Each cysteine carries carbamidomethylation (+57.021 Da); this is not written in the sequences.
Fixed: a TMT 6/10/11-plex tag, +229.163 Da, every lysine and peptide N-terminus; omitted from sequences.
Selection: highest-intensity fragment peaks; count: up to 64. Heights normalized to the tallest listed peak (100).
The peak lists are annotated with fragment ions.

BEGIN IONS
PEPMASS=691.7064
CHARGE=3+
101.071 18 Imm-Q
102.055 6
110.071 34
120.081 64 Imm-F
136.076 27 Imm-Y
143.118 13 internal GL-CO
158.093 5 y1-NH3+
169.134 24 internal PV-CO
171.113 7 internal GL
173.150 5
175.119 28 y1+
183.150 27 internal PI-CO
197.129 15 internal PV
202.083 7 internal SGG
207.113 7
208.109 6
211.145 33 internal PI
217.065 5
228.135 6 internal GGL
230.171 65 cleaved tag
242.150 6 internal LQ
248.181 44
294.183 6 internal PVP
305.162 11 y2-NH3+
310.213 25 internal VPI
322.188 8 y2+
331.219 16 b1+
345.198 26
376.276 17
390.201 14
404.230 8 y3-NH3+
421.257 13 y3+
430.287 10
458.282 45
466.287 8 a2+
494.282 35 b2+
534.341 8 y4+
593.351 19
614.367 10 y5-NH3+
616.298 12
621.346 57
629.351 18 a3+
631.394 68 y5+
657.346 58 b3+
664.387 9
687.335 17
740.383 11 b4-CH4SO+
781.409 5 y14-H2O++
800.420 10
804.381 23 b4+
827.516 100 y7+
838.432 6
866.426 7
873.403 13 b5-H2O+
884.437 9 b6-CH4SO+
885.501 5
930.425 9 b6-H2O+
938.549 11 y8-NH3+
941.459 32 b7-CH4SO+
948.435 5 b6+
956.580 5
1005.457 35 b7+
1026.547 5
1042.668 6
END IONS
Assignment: TYYM[Oxidation]SGGLQPVPIVFR
Conf.: 0.99
Modified residues: oxidation on M4; Calculated monoisotopic mass: 2072.0968 Da; Mass error: +0.3 ppm; Matched intensity: 70%; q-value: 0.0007; Measured neutral mass: 2072.097 Da

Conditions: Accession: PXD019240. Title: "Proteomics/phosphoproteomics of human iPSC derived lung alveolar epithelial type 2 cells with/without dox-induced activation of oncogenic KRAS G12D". Biological source: Homo sapiens. Protein cleavage by trypsin. The mass spectrometer was Q Exactive HF-X. Note that fragments of known charge are reported as if singly charged.